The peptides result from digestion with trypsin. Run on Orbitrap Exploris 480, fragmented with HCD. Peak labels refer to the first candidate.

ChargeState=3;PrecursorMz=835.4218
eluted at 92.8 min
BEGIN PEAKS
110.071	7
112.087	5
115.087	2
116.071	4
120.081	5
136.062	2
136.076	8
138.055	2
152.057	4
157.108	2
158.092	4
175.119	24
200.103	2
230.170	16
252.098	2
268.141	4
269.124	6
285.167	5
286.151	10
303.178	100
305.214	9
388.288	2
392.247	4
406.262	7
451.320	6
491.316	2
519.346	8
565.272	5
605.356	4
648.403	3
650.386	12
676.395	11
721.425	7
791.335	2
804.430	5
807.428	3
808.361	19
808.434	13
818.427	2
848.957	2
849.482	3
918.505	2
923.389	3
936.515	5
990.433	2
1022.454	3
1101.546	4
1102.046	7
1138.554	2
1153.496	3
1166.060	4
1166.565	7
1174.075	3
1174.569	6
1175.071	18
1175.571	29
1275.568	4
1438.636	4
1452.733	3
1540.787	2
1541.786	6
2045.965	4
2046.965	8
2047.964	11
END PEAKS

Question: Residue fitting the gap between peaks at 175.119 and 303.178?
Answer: The gap comes to 128.059. The residue that fits is glutamine (Q), residue mass 128.059.

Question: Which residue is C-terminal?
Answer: Residue: arginine (R).

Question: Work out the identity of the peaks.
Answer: y1 +R = 175.12 | y2 +Q = 303.18 | y4 +FD = 565.27 | y6 +NE = 808.36 | y7 +D = 923.39 | y8 +V = 1022.45 | b1 +[TMTpro]-T = 406.26 | b2 +L = 519.35 | b3 +M = 650.39 | b4 +A = 721.43 | b5 +Q = 849.48 | b6 +S = 936.52 | b13²⁺ = 848.96 | b17²⁺ = 1101.55 | y1-H2O = 157.11 | y1-NH3 = 158.09 | y2-H2O = 285.17 | y2-NH3 = 286.15 | y6-NH3 = 791.34 | y11-NH3 = 1275.57 | y12-NH3 = 1438.64 | b6-H2O = 918.51 | int(AQ) = 200.10 | immonium R-NH3 = 112.09 | immonium F = 120.08 | immonium Y = 136.08 | intact tag = 305.21 | b17²⁺ M+1 = 1102.05

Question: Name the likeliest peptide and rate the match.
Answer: [TMTpro]-TLMAQSIYGGRVDNEFDQR (confidence 99%)

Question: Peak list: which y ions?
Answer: y1, y2, y4, y6, y7 and y8.